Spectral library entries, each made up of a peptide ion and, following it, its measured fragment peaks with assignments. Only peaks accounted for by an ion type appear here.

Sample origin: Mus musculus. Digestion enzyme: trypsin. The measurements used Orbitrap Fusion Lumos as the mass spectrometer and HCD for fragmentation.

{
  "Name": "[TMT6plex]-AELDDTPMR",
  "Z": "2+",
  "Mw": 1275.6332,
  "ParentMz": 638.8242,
  "peaks": [[158.09, 4.8, "y1-NH3"], [175.12, 30.6, "y1"], [201.11, 7.1, "PM-CO internal"], [229.10, 5.6, "PM internal"], [230.17, 39.8, "tag ion"], [273.21, 9.0, "a1"], [289.13, 7.3, "y2-NH3"], [301.21, 14.6, "b1"], [386.19, 27.1, "y3-NH3"], [402.26, 7.9, "a2"], [403.21, 13.8, "y3"], [430.25, 23.1, "b2"], [486.25, 3.2, "y4-H2O"], [487.23, 3.8, "y4-NH3"], [504.26, 80.3, "y4"], [515.34, 3.4, "a3"], [543.33, 10.6, "b3"], [601.28, 3.4, "y5-H2O"], [619.29, 27.7, "y5"], [629.82, 2.6, "precursor-H2O²⁺"], [658.36, 39.2, "b4"], [734.31, 3.6, "y6"], [773.39, 100.0, "b5"], [846.44, 9.5, "a6"], [847.40, 10.6, "y7"], [856.42, 11.4, "b6-H2O"], [874.44, 28.5, "b6"], [958.43, 2.1, "y8-H2O"], [976.44, 7.6, "y8"]]
}
Estimated probability: 99%

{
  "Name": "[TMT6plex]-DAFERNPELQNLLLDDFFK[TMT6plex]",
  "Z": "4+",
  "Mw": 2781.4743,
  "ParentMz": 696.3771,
  "peaks": [[120.08, 19.8, "imm(F)"], [199.18, 3.5, "LL-CO internal"], [227.18, 3.1, "LL internal"], [230.17, 11.5, "tag ion"], [344.15, 2.7, "LDD internal"], [345.20, 3.8, "b1"], [376.28, 38.5, "y1"], [481.75, 6.5, "b6²⁺"], [523.34, 40.1, "y2"], [594.80, 26.8, "b8²⁺"], [651.34, 18.2, "b9²⁺"], [670.41, 14.9, "y3"], [715.37, 37.4, "b10²⁺"], [763.88, 5.4, "b11-NH3²⁺"], [772.39, 100.0, "b11²⁺"], [785.44, 10.3, "y4"], [820.42, 2.6, "b12-NH3²⁺"], [828.93, 39.0, "b12²⁺"], [882.46, 2.4, "y5-H2O"], [885.47, 10.7, "b13²⁺"], [900.47, 17.7, "y5"], [945.46, 3.6, "b6-NH3"], [999.53, 3.7, "b15²⁺"], [1013.55, 12.4, "y6"], [1057.04, 8.1, "b16²⁺"], [1188.58, 3.2, "b8"], [1543.77, 3.0, "b11"]]
}
Estimated probability: 99%

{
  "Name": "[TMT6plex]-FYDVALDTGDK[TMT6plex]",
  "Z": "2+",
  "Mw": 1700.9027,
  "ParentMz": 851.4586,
  "peaks": [[120.08, 1.8, "imm(F)"], [136.08, 1.9, "imm(Y)"], [230.17, 70.3, "tag ion"], [279.10, 1.4, "YD internal"], [349.24, 15.9, "a1"], [376.28, 48.0, "y1"], [377.24, 27.1, "b1"], [378.17, 1.8, "YDV internal"], [491.30, 4.7, "y2"], [512.31, 7.0, "a2"], [540.30, 10.7, "b2"], [548.32, 12.0, "y3"], [631.36, 1.5, "y4-H2O"], [649.37, 41.7, "y4"], [655.33, 100.0, "b3"], [726.40, 4.9, "a4"], [746.39, 1.8, "y5-H2O"], [747.37, 1.4, "y5-NH3"], [754.40, 28.3, "b4"], [764.40, 17.8, "y5"], [797.44, 4.4, "a5"], [825.43, 34.4, "b5"], [842.45, 2.7, "precursor-H2O²⁺"], [859.47, 1.3, "y6-H2O"], [877.48, 13.4, "y6"], [910.52, 3.1, "a6"], [938.52, 12.0, "b6"], [948.52, 22.0, "y7"], [1029.58, 1.3, "y8-H2O"], [1047.59, 21.7, "y8"], [1053.54, 35.3, "b7"], [1154.59, 3.6, "b8"], [1162.61, 9.6, "y9"], [1211.61, 1.7, "b9"], [1325.68, 11.2, "y10"], [1326.64, 13.7, "b10"]]
}
Estimated probability: 99%

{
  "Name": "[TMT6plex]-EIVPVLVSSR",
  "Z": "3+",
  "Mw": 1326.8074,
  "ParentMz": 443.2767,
  "peaks": [[147.08, 1.1, "SS-CO internal"], [158.09, 6.1, "y1-NH3"], [169.13, 12.9, "VP-CO internal"], [175.07, 2.0, "SS internal"], [175.12, 10.4, "y1"], [185.16, 6.8, "IV-CO internal"], [187.11, 1.1, "VS internal"], [197.13, 6.8, "VP internal"], [213.16, 4.3, "IV internal"], [230.17, 7.0, "tag ion"], [245.12, 6.0, "y2-NH3"], [262.15, 3.6, "y2"], [300.19, 1.1, "LVS internal"], [310.21, 4.1, "IVP internal"], [331.17, 1.4, "y3-H2O"], [331.22, 9.2, "a1"], [332.16, 8.7, "y3-NH3"], [349.18, 17.3, "y3"], [359.21, 50.9, "b1"], [430.24, 2.9, "y4-H2O"], [431.23, 2.5, "y4-NH3"], [448.25, 29.1, "y4"], [472.30, 81.3, "b2"], [543.33, 2.7, "y5-H2O"], [543.37, 10.7, "a3"], [544.31, 1.6, "y5-NH3"], [561.34, 49.5, "y5"], [571.37, 100.0, "b3"], [660.40, 13.0, "y6"], [668.42, 6.2, "b4"], [739.45, 1.0, "y7-H2O"], [739.49, 4.2, "a5"], [757.46, 14.0, "y7"], [767.49, 11.5, "b5"], [880.57, 1.1, "b6"]]
}
Estimated probability: 99%